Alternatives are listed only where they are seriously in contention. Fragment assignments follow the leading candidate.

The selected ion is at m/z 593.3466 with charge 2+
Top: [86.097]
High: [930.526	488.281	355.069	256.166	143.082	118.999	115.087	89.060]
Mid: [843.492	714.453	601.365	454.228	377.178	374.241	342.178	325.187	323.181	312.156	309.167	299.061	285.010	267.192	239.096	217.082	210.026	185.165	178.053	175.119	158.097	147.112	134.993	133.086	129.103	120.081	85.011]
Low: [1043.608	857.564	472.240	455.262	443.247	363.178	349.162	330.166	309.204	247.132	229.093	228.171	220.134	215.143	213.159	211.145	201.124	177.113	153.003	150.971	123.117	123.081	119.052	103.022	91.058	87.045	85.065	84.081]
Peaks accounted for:
mz,ion
147.112,y1 +K
374.241,y3 +NI
488.281,y4 +N
601.365,y5 +L
714.453,y6 +I
843.492,y7 +E
930.526,y8 +S
1043.608,y9 +I
143.082,b1 +(carb)-V
256.166,b2 +I
472.240,b4 +SE
129.103,y1-H2O
325.187,b3-H2O
454.228,b4-H2O
115.087,a1
228.171,a2
201.124,internal-IS
217.082,internal-SE
229.093,internal-NN
312.156,internal-ISE-H2O
330.166,internal-ISE
342.178,internal-LNN
443.247,internal-ISEI
455.262,internal-ILNN
84.081,imm K-NH3
86.097,imm L/I
Candidate sequences:
1) (carb)-VISEILNNIK (85%)
Modified residues: carbamylation on the N-terminus
Molecular formula: C52H92N14O17
Precursor mass error: +1.8 ppm
Bond coverage: 8 of 9
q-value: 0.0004

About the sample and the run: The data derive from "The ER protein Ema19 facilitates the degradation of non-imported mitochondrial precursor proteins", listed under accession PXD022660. Species in the dataset: Chlamydomonas reinhardtii and Saccharomyces cerevisiae. Conditions of this sample: material: cell lysate; medium: full medium with 2% glucose; extract: GFP-Trap co-immunoprecipitation, on-bead tryptic digest. Digestion enzyme: trypsin. Spectra were acquired on Q Exactive HF. Processing: isotope clusters collapsed and converted to charge 1; other peaks left as measured.